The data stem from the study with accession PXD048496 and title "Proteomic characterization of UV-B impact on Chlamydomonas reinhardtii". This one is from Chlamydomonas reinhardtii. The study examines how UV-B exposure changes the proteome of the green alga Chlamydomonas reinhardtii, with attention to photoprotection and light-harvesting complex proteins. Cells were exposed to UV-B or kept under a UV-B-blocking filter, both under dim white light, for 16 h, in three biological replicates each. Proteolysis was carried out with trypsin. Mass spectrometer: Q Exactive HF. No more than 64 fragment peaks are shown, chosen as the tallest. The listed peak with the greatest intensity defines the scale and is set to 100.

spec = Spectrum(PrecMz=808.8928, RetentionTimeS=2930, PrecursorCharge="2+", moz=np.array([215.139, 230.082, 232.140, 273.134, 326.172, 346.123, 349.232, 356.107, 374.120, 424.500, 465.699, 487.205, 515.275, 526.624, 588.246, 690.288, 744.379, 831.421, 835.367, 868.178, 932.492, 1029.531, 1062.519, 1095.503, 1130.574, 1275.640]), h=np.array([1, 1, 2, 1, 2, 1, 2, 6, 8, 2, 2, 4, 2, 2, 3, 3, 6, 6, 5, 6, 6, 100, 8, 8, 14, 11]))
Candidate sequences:
#1 [+27.9949]-ESELTPTGSNLLDGR - 35%
#2 something unlisted - 65%
Labelled peaks: 215.139 LT internal, 232.140 y2, 346.123 a3, 356.107 b3-H2O, 374.120 b3, 487.205 b4, 515.275 y10++, 588.246 b5, 831.421 y8, 932.492 y9, 1029.531 y10, 1130.574 y11